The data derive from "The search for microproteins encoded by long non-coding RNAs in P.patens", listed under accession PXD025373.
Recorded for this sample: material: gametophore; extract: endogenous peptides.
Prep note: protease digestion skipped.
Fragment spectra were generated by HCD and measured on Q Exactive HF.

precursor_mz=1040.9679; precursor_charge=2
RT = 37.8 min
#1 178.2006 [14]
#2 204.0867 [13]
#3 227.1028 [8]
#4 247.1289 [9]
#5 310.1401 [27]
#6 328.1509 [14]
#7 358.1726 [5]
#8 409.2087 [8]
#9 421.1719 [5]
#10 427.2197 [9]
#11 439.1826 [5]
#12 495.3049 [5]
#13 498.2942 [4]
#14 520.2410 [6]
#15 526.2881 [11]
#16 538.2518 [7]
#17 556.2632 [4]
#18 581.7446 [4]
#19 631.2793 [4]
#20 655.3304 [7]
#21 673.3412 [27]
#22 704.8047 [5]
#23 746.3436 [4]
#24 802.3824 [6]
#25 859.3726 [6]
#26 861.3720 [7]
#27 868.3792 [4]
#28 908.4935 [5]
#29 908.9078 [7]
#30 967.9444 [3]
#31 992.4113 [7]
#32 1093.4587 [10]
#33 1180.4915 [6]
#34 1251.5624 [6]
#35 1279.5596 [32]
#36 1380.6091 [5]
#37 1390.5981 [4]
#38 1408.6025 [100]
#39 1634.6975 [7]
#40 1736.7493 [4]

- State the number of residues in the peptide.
  Peptide length = 19 residues.

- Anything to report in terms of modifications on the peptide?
  Modifications to report: none.

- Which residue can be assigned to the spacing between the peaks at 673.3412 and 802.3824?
  They sit 129.0412 apart, and that matches glutamate (E) (residue mass 129.0426).

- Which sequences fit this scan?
  TSARSNEDMTSVEPETVVE
Certainty: near certain
Could also be: none

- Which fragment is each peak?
  int EP at 227.1028, y2 at 247.1289, int PET-H2O at 310.1401, int PET at 328.1509, int PETV at 427.2197, int PETVV at 526.2881, b11-H2O(2+) at 581.7446, b12-H2O(2+) at 631.2793, y6-H2O at 655.3304, y6 at 673.3412, b13(2+) at 704.8047, b7 at 746.3436, y7 at 802.3824, b16-H2O(2+) at 859.3726, b8 at 861.3720, b16(2+) at 868.3792, b17-H2O(2+) at 908.9078, b9 at 992.4113, b10 at 1093.4587, b11 at 1180.4915, a12 at 1251.5624, b12 at 1279.5596, a13 at 1380.6091, b13-H2O at 1390.5981, b13 at 1408.6025, b15 at 1634.6975

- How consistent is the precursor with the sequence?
  The computed m/z is 1040.9706; the error is therefore -2.6 ppm.

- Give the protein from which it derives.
  TPX2 C-terminal domain-containing protein (PHYPA_027792, A0A2K1IIK0), residues 374 to 392.

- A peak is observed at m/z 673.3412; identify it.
  It is y6 at m/z 673.3412: the last 6 residues (PETVVE), charge 1+.